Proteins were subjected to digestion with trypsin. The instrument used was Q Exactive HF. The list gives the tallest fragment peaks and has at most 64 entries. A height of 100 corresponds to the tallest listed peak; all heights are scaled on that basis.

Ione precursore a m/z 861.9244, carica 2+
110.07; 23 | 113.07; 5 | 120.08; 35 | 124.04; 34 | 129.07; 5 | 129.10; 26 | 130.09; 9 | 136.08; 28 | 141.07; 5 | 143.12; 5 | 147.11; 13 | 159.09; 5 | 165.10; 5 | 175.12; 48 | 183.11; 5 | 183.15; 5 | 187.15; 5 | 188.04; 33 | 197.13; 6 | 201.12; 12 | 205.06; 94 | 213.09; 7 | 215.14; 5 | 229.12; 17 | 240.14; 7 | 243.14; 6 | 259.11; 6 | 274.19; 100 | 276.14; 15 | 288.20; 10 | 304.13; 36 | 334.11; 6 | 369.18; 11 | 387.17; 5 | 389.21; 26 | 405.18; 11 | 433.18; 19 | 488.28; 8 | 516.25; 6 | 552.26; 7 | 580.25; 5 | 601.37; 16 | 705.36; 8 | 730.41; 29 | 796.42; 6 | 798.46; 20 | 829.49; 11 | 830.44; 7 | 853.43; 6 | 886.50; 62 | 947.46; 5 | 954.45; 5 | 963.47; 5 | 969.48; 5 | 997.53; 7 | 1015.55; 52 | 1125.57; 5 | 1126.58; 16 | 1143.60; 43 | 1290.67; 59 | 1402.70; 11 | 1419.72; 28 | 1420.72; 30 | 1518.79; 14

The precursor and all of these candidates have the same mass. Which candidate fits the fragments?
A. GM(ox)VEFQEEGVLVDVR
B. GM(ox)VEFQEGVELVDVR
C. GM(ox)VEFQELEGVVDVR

GM(ox)VEFQEGVELVDVR, option B. b and y ions matched in the spectrum: 15 for A, 17 for B and 14 for C.

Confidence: high, 99%
Peaks accounted for:
y1: 175.12
y2: 274.19
y3: 389.21
y4: 488.28
y5: 601.37
y6: 730.41
y7: 829.49
y8: 886.50
y9: 1015.55
y10: 1143.60
y11: 1290.67
y12: 1419.72
y13: 1518.79
b2: 205.06
b3: 304.13
b4: 433.18
b5: 580.25
y9-H2O: 997.53
y10-NH3: 1126.58
y12-NH3: 1402.70
b2-CH4SO: 141.07
b3-CH4SO: 240.14
b4-CH4SO: 369.18
b5-CH4SO: 516.25
a3: 276.14
VE-CO internal: 201.12
EL-CO internal: 215.14
VE internal: 229.12
EL internal: 243.14
EFQ-H2O internal: 387.17
EFQ internal: 405.18
imm F: 120.08
y12 iso1: 1420.72